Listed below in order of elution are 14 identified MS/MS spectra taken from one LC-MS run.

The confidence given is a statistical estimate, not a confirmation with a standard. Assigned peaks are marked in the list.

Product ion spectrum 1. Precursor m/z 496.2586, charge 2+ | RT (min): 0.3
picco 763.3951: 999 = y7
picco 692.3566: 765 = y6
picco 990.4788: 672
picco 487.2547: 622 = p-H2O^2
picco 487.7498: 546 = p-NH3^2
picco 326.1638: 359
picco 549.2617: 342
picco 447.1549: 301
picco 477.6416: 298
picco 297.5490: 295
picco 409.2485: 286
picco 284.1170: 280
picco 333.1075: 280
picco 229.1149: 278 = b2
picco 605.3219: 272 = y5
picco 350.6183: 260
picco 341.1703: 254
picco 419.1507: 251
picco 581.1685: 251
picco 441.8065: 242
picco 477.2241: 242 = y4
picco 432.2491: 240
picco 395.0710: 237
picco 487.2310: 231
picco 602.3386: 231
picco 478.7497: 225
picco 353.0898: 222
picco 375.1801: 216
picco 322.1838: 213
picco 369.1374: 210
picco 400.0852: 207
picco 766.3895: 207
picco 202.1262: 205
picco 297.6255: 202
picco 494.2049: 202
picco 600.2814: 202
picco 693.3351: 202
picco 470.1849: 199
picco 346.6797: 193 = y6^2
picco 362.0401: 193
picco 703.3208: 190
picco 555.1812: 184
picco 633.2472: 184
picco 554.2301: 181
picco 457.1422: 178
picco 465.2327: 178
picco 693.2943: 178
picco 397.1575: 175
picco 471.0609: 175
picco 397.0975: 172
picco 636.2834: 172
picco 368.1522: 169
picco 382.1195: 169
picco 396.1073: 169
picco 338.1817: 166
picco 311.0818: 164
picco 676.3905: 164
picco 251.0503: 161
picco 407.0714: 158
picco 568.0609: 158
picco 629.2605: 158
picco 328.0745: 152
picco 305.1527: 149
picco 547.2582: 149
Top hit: EVASKTNDK
Probability: 95%
Runners-up: none
Matched intensity: 24%; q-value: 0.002; Species: Caulobacter vibrioides

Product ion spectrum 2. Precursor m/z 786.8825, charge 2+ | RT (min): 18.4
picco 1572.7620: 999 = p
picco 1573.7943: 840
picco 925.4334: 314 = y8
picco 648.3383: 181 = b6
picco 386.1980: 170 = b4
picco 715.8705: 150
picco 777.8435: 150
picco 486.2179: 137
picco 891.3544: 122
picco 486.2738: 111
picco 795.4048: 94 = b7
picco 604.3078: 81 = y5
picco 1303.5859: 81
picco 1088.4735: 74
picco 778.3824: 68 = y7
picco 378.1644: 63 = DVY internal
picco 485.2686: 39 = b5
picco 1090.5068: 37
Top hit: AAKDVYFSSDARDK
Probability: 90%
Runners-up: none
Matched intensity: 54%; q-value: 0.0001; Species: Caulobacter vibrioides

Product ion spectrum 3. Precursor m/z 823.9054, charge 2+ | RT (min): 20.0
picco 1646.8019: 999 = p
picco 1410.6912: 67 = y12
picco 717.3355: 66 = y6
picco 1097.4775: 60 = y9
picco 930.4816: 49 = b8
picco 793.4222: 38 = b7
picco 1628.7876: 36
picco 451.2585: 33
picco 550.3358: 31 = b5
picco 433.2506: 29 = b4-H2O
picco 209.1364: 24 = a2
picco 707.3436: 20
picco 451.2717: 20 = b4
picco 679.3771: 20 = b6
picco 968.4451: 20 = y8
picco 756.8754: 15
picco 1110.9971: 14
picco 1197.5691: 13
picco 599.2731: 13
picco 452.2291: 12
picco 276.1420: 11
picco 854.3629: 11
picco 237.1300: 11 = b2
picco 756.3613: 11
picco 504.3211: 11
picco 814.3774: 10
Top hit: HVTLVENHPC[Carbamidomethyl]EGVR
Probability: 90%
Runners-up: none
Matched intensity: 87%; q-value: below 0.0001; Species: Caulobacter vibrioides

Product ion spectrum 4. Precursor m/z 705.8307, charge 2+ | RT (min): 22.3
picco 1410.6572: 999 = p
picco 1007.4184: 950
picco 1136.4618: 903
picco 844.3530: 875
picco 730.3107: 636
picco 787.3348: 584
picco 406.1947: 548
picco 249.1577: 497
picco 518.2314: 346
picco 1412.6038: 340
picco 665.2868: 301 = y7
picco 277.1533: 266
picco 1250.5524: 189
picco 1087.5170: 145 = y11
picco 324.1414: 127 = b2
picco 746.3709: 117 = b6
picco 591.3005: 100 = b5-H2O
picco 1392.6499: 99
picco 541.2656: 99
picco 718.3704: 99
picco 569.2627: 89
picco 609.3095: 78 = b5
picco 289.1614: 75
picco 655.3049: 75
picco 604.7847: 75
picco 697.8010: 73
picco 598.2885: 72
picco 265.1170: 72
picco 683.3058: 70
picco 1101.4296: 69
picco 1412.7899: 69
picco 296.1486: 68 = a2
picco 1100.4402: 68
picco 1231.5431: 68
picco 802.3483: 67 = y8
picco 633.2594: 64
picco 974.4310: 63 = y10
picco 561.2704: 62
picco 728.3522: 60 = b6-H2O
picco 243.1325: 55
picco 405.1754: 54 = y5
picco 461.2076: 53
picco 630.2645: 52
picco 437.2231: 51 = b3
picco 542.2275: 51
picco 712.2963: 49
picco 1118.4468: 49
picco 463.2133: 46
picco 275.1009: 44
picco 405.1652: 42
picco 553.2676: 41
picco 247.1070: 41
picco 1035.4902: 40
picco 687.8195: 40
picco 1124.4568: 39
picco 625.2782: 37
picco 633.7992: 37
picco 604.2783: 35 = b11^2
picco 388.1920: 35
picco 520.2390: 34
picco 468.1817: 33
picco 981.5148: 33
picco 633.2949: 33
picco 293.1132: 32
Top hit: HWIATHPYGGSGQ
Probability: 90%
Runners-up: none
Matched intensity: 21%; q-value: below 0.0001; Species: Caulobacter vibrioides
Looks chimeric with: YIEYGGPDGGDGGR/2 at m/z 706.81, with 277.15 b2 | 289.16 y3 | 406.19 b3 | 461.21 y5 | 518.23 y6 | 569.26 b4 | 633.26 y7 | 683.31 b6 | 730.31 y8 | 787.33 y9 | 844.35 y10 | 1007.42 y11 | 1124.46 b11 | 1136.46 y12

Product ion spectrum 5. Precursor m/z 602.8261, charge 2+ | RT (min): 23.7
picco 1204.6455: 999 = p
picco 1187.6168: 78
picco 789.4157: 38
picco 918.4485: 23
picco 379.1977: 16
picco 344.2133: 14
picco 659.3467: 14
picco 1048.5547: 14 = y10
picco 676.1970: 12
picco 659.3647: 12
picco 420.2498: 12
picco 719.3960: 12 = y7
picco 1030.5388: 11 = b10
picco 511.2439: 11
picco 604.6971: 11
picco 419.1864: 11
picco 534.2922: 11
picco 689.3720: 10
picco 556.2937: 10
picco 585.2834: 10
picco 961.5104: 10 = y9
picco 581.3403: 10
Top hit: RSLEGSGVMIR
Probability: 90%
Runners-up: none
Matched intensity: 77%; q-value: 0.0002; Species: Caulobacter vibrioides

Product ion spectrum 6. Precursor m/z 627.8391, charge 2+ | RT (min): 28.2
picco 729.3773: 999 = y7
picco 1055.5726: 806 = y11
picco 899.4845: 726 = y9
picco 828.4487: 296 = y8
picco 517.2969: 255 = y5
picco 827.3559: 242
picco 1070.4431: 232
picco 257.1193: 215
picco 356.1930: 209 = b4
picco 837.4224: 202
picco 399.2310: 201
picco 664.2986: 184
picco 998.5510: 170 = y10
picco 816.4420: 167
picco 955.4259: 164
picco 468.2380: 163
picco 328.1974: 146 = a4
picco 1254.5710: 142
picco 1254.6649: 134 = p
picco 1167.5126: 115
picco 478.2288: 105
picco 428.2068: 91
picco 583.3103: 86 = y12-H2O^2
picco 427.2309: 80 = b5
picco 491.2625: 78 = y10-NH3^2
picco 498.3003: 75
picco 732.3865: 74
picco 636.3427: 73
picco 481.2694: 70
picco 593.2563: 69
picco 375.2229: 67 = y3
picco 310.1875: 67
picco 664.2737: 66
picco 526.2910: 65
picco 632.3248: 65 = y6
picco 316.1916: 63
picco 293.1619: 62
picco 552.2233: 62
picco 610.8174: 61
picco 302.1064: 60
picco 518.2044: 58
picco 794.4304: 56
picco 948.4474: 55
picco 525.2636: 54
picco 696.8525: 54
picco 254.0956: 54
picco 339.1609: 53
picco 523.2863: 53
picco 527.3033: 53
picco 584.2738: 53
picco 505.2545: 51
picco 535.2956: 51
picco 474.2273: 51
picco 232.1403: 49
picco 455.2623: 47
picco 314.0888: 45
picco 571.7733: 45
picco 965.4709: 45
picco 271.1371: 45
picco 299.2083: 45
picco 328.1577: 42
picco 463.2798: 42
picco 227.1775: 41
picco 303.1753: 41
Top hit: AQGVAVPDAAIDK
Probability: 99%
Runners-up: none
Matched intensity: 49%; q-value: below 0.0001; Species: Caulobacter vibrioides

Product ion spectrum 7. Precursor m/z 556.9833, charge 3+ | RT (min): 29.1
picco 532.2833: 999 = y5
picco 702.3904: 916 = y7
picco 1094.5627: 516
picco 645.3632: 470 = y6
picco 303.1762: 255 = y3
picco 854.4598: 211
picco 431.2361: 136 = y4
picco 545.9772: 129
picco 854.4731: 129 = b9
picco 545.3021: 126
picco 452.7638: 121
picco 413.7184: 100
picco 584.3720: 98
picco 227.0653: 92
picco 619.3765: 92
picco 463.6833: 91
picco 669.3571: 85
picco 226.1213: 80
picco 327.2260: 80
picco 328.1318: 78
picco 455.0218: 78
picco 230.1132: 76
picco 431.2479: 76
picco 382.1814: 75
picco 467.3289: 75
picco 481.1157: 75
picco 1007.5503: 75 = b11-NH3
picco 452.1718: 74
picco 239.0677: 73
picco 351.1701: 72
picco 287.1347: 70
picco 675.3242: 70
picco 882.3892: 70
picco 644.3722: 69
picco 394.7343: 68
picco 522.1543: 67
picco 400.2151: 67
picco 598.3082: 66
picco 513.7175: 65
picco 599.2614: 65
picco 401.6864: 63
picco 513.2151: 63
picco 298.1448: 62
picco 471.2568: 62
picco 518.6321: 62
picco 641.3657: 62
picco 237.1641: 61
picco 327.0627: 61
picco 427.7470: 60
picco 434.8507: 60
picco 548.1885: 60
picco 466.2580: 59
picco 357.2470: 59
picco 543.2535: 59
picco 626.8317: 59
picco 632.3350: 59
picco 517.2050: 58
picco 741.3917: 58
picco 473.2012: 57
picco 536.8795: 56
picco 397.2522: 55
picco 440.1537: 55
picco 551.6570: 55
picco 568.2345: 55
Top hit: VKVVGEGANLGLTQAGR
Probability: 90%
Runners-up: none
Matched intensity: 39%; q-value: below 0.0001; Species: Caulobacter vibrioides

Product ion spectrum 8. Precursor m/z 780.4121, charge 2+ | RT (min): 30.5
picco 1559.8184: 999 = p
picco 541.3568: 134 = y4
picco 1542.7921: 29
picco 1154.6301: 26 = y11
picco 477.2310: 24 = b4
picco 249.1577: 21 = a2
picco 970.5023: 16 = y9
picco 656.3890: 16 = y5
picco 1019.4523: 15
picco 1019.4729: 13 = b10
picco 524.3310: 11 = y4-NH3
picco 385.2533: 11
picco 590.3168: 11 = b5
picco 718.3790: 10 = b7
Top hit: YIEALGAGEDPIRR
Probability: 90%
Runners-up: none
Matched intensity: 96%; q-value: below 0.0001; Species: Caulobacter vibrioides

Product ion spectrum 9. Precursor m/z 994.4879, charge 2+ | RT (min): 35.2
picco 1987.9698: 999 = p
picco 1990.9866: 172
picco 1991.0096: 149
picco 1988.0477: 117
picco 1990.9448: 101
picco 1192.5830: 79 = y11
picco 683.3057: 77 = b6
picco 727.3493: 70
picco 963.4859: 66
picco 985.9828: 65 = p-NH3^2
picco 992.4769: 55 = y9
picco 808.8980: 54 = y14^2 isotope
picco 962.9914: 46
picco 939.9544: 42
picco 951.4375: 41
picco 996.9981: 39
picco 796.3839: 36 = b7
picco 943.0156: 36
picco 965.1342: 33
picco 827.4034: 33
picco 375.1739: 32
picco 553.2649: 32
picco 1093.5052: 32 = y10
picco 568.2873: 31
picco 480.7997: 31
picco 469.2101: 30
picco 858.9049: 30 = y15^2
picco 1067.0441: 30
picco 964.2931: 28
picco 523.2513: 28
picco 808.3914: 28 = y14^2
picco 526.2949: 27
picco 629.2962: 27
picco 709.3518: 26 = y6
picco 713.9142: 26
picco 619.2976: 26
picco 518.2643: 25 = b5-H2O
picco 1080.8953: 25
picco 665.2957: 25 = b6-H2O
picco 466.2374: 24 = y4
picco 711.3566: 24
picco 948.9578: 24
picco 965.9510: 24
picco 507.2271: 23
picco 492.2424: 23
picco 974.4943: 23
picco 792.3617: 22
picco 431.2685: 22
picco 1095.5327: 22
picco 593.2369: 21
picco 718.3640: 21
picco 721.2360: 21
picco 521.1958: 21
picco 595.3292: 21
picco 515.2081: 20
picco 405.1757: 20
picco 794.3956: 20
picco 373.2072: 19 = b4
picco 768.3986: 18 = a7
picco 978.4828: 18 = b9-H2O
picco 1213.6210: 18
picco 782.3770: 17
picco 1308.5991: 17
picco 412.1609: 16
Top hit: TGITYM[Oxidation]LVTPADDKGFDK
Probability: 90%
Runners-up: none
Matched intensity: 48%; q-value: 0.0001; Species: Caulobacter vibrioides

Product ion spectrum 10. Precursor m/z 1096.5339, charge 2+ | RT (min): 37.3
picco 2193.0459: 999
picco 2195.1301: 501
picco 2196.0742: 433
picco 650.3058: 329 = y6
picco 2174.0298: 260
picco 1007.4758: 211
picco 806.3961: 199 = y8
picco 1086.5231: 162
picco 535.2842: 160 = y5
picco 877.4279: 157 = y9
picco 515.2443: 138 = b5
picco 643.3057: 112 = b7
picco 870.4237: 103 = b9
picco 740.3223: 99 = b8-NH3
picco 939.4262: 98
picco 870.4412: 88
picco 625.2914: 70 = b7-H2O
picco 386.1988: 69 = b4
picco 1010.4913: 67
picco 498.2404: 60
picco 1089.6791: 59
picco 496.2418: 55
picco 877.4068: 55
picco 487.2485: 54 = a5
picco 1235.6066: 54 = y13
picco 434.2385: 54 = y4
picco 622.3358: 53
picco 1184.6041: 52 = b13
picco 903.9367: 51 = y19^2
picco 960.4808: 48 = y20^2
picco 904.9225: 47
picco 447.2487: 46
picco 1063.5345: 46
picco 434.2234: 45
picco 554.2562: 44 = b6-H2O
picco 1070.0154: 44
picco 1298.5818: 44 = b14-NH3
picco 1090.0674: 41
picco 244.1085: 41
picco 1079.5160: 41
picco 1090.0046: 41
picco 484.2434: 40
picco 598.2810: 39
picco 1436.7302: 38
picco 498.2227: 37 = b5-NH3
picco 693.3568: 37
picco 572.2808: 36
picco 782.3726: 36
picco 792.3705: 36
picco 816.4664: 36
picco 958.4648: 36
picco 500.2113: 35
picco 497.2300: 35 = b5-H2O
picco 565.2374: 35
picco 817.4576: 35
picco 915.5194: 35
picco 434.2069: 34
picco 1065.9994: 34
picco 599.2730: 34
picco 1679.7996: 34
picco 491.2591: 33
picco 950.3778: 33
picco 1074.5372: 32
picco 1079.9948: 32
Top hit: GTNLEGANLSGAVMAGVDTSTAR
Probability: 98%
Runners-up: none
Matched intensity: 31%; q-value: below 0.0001; Species: Caulobacter vibrioides

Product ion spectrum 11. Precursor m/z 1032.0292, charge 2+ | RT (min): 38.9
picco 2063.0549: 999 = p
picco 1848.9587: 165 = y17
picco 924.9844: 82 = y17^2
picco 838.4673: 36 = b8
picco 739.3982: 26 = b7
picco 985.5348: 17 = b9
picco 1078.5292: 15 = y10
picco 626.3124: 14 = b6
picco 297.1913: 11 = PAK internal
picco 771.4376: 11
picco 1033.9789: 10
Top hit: VDPAKDLVFTWNGTTSGVR
Probability: 90%
Runners-up: none
Matched intensity: 98%; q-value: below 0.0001; Species: Caulobacter vibrioides

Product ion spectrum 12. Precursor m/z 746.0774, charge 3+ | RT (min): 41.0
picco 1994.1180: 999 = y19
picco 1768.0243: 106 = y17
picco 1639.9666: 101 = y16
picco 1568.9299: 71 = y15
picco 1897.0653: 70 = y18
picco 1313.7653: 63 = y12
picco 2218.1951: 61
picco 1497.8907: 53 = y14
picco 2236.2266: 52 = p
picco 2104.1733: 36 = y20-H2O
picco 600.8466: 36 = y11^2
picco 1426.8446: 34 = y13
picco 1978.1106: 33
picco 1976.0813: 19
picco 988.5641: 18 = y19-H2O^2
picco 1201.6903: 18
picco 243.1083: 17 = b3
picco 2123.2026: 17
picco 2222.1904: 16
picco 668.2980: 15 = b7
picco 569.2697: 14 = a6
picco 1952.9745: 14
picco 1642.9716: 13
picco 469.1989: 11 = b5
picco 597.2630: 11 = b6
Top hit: GGQPEQAAAILGRPFAIEGVVR
Probability: 90%
Runners-up: none
Matched intensity: 90%; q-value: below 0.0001; Species: Caulobacter vibrioides

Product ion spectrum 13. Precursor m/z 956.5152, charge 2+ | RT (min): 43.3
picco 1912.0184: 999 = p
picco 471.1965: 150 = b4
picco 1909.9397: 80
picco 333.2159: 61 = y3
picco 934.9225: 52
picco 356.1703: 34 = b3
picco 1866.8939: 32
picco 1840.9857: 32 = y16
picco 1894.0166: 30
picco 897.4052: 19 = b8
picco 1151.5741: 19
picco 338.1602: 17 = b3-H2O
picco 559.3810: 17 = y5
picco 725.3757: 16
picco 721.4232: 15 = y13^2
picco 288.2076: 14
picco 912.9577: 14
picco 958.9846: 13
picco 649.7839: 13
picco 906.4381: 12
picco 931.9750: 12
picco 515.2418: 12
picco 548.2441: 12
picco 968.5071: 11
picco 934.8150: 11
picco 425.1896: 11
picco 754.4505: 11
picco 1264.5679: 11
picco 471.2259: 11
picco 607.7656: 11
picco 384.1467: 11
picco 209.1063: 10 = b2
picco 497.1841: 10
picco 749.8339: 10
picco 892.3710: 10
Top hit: AHFDPSEIQLSQLLSVK
Probability: 90%
Runners-up: none
Matched intensity: 75%; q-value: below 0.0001; Species: Caulobacter vibrioides

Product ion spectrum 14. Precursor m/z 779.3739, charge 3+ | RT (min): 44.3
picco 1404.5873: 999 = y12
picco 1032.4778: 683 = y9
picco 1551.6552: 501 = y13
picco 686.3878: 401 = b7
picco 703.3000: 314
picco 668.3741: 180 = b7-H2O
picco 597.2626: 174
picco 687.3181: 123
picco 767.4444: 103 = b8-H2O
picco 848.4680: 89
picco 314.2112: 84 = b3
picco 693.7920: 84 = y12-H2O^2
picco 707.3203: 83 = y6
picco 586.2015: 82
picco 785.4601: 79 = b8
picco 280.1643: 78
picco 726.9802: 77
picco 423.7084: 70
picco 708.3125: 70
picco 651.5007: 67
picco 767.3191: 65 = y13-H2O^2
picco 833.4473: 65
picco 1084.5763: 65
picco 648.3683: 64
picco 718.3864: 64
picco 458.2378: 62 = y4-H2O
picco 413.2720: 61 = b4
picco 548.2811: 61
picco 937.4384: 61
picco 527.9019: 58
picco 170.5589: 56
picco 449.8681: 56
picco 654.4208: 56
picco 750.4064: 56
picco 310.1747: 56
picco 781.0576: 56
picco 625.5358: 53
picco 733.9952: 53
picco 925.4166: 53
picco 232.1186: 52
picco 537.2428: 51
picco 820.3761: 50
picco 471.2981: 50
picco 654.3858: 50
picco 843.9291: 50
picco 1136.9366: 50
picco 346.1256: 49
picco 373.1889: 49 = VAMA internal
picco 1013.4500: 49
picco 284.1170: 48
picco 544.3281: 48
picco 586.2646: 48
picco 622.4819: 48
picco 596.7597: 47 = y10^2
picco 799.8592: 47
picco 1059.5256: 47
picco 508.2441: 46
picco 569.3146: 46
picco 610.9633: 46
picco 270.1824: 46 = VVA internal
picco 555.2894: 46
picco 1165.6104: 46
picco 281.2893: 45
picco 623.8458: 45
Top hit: TIVVAMAVFPDC[Carbamidomethyl]PDLAC[Carbamidomethyl]TEAR
Probability: 90%
Runners-up: none
Matched intensity: 53%; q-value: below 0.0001; Species: Caulobacter vibrioides

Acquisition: Sample from Caulobacter vibrioides NA1000. The study examines how Caulobacter vibrioides delivers copper to its aa3-type and cbb3-type cytochrome c oxidases, including the roles of the FixI ATPase, the PccA chaperone, CtaG and the outer membrane receptor TccA. Label-free proteomics compared whole-cell proteomes of wild type and Cu-trafficking or oxidase mutants, and of cells grown aerobically or microaerobically in PYE medium. Conditions of this sample: strain: NA1000; material: whole cells. Digest: trypsin. Measured on timsTOF Pro.